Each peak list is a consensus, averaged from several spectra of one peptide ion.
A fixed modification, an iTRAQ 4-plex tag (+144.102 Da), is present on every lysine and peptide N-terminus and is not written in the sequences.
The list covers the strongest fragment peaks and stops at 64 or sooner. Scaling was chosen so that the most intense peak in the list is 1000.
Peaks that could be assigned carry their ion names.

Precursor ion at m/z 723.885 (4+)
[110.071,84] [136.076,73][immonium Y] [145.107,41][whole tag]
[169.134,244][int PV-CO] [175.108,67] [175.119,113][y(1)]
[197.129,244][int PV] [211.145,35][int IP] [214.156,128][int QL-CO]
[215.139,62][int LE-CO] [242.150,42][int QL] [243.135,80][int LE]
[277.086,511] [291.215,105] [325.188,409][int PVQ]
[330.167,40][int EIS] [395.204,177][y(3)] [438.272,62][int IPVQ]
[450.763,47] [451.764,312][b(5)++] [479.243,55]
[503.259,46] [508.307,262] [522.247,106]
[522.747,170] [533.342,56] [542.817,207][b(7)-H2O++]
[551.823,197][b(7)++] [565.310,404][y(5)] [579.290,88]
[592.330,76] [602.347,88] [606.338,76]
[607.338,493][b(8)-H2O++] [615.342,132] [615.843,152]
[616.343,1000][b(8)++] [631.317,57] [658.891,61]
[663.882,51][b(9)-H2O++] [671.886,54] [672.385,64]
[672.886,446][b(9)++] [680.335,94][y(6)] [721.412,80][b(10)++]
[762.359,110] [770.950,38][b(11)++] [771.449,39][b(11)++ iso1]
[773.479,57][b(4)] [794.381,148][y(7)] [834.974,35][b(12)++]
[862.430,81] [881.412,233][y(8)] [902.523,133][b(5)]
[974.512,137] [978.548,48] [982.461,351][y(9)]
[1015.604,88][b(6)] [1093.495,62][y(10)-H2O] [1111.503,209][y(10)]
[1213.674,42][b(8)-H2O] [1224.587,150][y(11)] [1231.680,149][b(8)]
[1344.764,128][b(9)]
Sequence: KNLEEISEIPVQLETSNDGIGYR
Probability: 99%
Modified residues: only the fixed ones | Molecular formula: C120[13C]6H206N32[15N]2O43 | Monoisotopic mass: 2891.5120 Da | Protein: High molecular weight rhoptry protein 3 (RhopH3, Q8I395) | Protein positions: 696-718 | Protein's organism: Plasmodium falciparum | Stretches of unproven order: K1-E4, G19-I20, G21-Y22

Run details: This one is from Plasmodium falciparum. Peptides were fragmented with HCD.